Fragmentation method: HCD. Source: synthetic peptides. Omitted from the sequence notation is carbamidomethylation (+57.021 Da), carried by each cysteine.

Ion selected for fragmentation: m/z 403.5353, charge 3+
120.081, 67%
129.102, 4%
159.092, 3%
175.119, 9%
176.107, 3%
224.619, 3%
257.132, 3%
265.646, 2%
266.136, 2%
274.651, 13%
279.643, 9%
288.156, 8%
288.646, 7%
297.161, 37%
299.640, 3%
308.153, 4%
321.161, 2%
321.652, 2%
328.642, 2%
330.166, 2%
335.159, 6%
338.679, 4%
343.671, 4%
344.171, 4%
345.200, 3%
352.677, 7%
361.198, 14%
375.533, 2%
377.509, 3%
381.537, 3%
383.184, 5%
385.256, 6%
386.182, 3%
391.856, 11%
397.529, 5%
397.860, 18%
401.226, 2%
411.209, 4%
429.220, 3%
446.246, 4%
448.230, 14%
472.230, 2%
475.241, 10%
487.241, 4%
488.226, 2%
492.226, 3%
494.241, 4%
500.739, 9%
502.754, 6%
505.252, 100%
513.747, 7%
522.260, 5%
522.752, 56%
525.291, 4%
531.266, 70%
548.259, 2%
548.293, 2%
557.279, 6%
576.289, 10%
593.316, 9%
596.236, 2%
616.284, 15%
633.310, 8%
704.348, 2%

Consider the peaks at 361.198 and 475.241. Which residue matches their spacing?
They sit 114.043 apart, and that matches asparagine (N) (residue mass 114.043).

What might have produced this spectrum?
FGRNTQGSWR [99%]

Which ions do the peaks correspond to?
{"immonium F": 120.081, "immonium W": 159.092, "y(1)": 175.119, "y(3)++": 224.619, "b(5)-H2O++": 279.643, "b(5)++": 288.646, "y(5)-H2O++": 308.153, "b(6)-H2O++": 343.671, "b(3)-NH3": 344.171, "b(6)++": 352.677, "b(3)": 361.198, "parent-H2O+++": 397.529, "parent-NH3+++": 397.860, "int. GRNT": 429.220, "y(3)": 448.230, "b(4)": 475.241, "y(4)-H2O": 487.241, "y(4)-NH3": 488.226, "y(8)-NH3++": 494.241, "y(8)++": 502.754, "y(4)": 505.252, "y(9)-H2O++": 522.260, "y(9)-NH3++": 522.752, "y(9)++": 531.266, "a(5)": 548.293, "b(5)": 576.289, "y(5)-NH3": 616.284, "y(5)": 633.310, "b(6)": 704.348}